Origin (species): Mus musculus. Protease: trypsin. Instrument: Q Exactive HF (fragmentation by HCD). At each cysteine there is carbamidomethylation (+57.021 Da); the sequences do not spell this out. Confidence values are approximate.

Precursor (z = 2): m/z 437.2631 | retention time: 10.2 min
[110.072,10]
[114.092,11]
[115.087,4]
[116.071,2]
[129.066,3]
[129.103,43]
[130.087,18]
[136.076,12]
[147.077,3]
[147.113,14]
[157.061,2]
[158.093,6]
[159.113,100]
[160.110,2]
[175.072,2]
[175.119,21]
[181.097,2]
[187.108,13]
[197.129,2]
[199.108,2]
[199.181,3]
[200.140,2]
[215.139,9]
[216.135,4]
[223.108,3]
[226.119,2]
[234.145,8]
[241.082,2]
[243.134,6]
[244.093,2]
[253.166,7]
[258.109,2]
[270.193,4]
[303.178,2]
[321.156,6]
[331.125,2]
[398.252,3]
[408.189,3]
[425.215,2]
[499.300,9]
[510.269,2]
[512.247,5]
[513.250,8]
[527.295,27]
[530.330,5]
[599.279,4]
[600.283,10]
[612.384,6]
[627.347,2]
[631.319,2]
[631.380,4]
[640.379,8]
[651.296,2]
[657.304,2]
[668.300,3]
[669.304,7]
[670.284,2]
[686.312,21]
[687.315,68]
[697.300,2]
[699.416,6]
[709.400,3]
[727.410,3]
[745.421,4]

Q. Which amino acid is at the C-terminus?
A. Lysine, written K.

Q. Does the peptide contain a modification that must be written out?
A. None.

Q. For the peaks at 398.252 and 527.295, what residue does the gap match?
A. It works out to 129.043, which fits glutamate (E) (residue mass 129.043).

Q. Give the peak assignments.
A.
m/z 147.113: y1 +K
m/z 234.145: y2 +S
m/z 270.193: b2 +LR
m/z 398.252: b3 +Q
m/z 527.295: b4 +E
m/z 640.379: b5 +L
m/z 727.410: b6 +S
m/z 129.103: y1-H2O
m/z 130.087: y1-NH3
m/z 216.135: y2-H2O
m/z 253.166: b2-NH3
m/z 510.269: b4-NH3
m/z 709.400: b6-H2O
m/z 499.300: a4
m/z 612.384: a5
m/z 699.416: a6

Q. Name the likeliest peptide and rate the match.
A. LRQELSK
Assignment confidence: fairly confident, 95%
Alternatives: none

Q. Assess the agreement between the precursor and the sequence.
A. Expected m/z 437.2613; deviation +4.2 ppm.